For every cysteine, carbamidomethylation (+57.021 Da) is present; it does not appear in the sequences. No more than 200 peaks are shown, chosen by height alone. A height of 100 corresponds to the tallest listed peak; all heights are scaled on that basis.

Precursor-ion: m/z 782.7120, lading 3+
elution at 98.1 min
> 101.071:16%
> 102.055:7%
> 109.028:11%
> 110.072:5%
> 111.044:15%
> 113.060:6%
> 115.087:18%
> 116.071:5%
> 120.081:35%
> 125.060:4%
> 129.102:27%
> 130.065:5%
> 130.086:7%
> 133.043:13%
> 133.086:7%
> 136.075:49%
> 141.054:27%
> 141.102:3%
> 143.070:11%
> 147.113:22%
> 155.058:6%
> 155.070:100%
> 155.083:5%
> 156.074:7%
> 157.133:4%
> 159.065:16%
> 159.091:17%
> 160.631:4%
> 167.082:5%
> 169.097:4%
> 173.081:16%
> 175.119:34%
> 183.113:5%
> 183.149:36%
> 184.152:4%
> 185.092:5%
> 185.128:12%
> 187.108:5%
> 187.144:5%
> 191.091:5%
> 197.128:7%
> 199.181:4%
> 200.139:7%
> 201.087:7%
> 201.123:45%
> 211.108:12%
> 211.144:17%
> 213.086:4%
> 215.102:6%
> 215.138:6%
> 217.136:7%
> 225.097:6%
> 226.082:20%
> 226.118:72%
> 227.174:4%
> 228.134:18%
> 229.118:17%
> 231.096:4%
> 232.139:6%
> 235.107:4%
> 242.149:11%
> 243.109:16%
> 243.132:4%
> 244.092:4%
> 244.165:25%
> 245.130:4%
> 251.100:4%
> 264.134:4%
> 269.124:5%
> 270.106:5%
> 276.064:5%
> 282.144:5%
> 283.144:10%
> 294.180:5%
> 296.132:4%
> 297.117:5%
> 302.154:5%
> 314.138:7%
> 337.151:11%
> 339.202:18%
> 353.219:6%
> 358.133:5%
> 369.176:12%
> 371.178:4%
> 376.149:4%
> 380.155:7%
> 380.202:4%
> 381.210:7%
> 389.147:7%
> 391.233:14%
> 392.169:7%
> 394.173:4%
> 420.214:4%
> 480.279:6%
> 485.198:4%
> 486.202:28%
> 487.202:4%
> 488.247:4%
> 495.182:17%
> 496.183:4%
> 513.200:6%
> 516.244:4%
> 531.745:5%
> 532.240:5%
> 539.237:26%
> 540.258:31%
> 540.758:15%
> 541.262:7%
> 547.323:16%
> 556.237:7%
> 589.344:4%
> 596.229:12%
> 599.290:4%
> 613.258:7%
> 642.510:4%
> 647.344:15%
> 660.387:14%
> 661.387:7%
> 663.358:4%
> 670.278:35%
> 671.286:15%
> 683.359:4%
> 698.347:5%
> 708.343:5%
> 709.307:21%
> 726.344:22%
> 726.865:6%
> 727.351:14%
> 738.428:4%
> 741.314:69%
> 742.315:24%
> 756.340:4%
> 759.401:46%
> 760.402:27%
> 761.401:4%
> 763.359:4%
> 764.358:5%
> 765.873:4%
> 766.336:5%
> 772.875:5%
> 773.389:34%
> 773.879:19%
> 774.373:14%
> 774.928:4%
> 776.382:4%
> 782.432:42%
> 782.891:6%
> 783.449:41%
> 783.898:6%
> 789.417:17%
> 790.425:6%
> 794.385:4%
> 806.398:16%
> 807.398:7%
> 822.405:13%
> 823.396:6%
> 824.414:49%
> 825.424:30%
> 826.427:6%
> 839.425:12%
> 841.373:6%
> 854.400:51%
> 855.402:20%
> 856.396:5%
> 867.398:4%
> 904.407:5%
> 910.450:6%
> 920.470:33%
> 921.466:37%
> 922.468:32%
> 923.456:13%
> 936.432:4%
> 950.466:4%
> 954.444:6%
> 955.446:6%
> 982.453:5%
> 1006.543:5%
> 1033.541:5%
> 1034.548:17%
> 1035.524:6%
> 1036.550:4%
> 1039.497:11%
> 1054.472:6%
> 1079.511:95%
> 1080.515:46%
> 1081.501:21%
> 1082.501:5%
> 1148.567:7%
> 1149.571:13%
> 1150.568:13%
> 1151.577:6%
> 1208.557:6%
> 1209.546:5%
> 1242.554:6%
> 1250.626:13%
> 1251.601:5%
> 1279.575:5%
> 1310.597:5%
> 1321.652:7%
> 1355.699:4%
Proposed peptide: EVPTDGNAGLLAEPQIAMFCGR
Match confidence: confident, 99%
PTMs: only the fixed ones
Monoisotopic mass: 2345.1144 Da
Share of listed intensity explained: 29%
Bond coverage: 14 of 21
Source protein: Amyloid-beta precursor protein (APP, P05067)
Residues the ladder does not order: E1-V2, P3-G9
Fragment matches: 101.071 (immonium Q) | 102.055 (a1) | 120.081 (immonium F) | 133.043 (immonium C(cam)) | 175.119 (y1) | 201.123 (a2) | 211.108 (b2-H2O) | 229.118 (b2) | 232.139 (y2) | 242.149 (AGL internal) | 243.109 (GNA internal) | 339.202 (PQI internal) | 358.133 (DGNA internal) | 392.169 (y3) | 485.198 (PTDGN internal) | 531.745 (y9-NH3 2+) | 539.237 (y4) | 540.258 (y9 2+) | 540.758 (y9 2+ iso1) | 541.262 (y9 2+ iso2) | 556.237 (PTDGNA internal) | 670.278 (y5) | 671.286 (y5 iso1) | 741.314 (y6) | 742.315 (y6 iso1) | 766.336 (b8-H2O) | 841.373 (b9) | 854.400 (y7) | 855.402 (y7 iso1) | 936.432 (b10-H2O) | 954.444 (b10) | 955.446 (b10 iso1) | 982.453 (y8) | 1079.511 (y9) | 1080.515 (y9 iso1) | 1208.557 (y10) | 1279.575 (y11)

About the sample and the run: Sample species: Homo sapiens. Sample conditions: material: ejaculated spermatozoa. Tandem mass spectra were obtained by HCD.